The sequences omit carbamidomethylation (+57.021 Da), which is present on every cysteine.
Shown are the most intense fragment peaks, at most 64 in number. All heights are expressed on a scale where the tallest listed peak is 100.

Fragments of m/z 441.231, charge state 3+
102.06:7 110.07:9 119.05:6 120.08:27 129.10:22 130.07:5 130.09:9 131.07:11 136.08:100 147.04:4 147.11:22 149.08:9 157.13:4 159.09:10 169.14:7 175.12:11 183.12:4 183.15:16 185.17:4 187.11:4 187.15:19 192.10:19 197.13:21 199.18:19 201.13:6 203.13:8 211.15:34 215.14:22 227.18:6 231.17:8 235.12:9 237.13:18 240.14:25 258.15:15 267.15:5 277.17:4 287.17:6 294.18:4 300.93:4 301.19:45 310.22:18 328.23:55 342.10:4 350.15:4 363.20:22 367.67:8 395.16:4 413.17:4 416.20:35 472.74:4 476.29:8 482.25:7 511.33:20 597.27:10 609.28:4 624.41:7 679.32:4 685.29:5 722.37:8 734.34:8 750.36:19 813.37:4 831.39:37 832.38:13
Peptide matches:
- YTLIPHDFGMK | 99%
PTMs: none; Elemental formula: C62H92N14O16S; Intensity explained: 38%; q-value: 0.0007; Protein's organism: Homo sapiens; Cleavage: one end was not made by the enzyme; Order taken from the database: Y1-L3, F8-M10
Ions assigned: y1+ (147.11); y4+ (482.25); y5+ (597.27); y6+ (734.34); y6++ (367.67); y7+ (831.39); y7++ (416.20); y8++ (472.74); b6++ (363.20); y1-H2O+ (129.10); y1-NH3+ (130.09); y7-H2O+ (813.37); a2+ (237.13); internal PHD (350.15); imm(H) (110.07); imm(F) (120.08); imm(Y) (136.08)

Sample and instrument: The sample derives from Homo sapiens. Recorded for this sample: strain: HK-2; material: cells. Digested with trypsin. MS/MS on Q Exactive, fragmentation by HCD.